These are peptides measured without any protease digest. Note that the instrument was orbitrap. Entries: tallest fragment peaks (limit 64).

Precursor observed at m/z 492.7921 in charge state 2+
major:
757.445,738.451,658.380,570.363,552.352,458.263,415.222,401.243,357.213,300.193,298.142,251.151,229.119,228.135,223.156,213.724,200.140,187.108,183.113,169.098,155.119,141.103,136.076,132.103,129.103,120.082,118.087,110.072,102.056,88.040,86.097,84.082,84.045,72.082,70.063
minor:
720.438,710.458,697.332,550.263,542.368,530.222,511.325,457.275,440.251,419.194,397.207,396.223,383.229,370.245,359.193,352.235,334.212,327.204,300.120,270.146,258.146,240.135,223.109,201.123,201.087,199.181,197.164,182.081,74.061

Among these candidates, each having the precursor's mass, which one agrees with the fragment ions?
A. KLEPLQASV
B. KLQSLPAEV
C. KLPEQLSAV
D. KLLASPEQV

KLQSLPAEV, option B. The counts of b and y ions that match are 1 for A, 7 for B, 1 for C and 1 for D.

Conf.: almost certain
Annotated peaks: 70.063 [imm. P] | 72.082 [imm. V] | 84.045 [imm. E-H2O] | 84.082 [imm. K-NH3] | 86.097 [imm. L/I] | 102.056 [imm. E] | 118.087 [y1] | 229.119 [y2-H2O] | 298.142 [int PAE] | 334.212 [b6^2] | 352.235 [b3-H2O] | 370.245 [b3] | 397.207 [y4-H2O] | 415.222 [y4] | 440.251 [b4-NH3] | 457.275 [b4] | 542.368 [a5] | 552.352 [b5-H2O] | 570.363 [b5] | 710.458 [a7] | 720.438 [b7-H2O] | 738.451 [b7]